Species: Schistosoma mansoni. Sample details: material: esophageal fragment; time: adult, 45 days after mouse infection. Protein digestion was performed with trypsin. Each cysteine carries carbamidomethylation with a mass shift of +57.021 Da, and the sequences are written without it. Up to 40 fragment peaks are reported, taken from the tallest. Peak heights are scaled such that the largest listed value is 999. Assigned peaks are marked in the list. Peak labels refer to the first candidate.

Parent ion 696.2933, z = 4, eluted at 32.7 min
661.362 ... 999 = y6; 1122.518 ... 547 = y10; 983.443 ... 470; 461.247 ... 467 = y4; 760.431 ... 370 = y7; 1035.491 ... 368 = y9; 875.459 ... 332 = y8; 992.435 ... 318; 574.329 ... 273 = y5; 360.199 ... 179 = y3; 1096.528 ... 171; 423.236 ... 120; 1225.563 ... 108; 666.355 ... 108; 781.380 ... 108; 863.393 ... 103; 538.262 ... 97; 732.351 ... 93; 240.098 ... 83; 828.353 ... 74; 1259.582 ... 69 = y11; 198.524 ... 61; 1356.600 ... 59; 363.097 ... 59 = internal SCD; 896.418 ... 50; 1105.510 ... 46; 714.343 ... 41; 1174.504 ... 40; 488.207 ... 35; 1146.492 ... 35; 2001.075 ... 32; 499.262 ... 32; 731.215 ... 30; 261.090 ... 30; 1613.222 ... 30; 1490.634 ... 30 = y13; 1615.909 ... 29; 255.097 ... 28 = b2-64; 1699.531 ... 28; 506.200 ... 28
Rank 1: [Acetyl]-M[Oxidation]EQEHHTGHFACHSCDVSLTGQR
Est. probability: 90%
Alternative assignments: n/a
Modified residues: acetylation on the N-terminus and oxidation on M1
Molecular formula: C112H168N38O40S3
Calculated monoisotopic mass: 2781.1442 Da
Precursor mass error: -0.0 ppm
Share of listed intensity explained: 60%
Bonds covered: 10 of 22
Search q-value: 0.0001
Observed mass: 2781.144 Da
Probable co-eluting peptide: KGESQTTMELSDDKDFTR (3+), giving y3 (423.236), y4 (538.262), y5 (666.355), b7 (732.351), y6 (781.380), b8 (863.393), y8 (983.443), b9 (992.435), y9 (1096.528), y10 (1225.563)